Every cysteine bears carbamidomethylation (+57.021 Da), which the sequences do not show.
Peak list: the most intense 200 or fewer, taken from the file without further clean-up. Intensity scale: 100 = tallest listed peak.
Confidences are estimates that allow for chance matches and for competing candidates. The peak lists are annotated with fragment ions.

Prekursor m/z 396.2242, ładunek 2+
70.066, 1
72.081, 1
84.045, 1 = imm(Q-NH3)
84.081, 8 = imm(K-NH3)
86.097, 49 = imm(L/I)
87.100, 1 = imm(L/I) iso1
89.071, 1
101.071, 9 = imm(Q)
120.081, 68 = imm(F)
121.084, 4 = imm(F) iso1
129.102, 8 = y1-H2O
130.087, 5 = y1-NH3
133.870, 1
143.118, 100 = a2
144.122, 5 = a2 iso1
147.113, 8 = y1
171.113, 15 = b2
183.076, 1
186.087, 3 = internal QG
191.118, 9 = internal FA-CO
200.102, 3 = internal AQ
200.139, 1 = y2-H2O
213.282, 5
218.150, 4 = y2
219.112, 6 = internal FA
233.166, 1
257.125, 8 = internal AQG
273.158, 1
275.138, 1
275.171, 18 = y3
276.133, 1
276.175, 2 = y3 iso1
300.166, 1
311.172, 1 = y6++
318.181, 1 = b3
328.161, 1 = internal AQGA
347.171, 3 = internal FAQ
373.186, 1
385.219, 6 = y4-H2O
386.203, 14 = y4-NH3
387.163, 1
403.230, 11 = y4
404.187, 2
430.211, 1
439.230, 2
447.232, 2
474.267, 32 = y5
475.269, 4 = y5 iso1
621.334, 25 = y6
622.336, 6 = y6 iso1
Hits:
  GLFAQGAK [very high, 99%]
Modifications: none
Elemental formula: C36H58N10O10
Calculated monoisotopic mass: 790.4337 Da
Share of listed intensity explained: 95%
Backbone bonds with an ion: 6 of 7
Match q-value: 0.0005
Residues whose order the peaks leave open: G1-L2

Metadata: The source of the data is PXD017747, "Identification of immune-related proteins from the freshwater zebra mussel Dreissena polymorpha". The biological material was derived from Dreissena polymorpha. The sample was digested using trypsin. The data come from Q Exactive HF.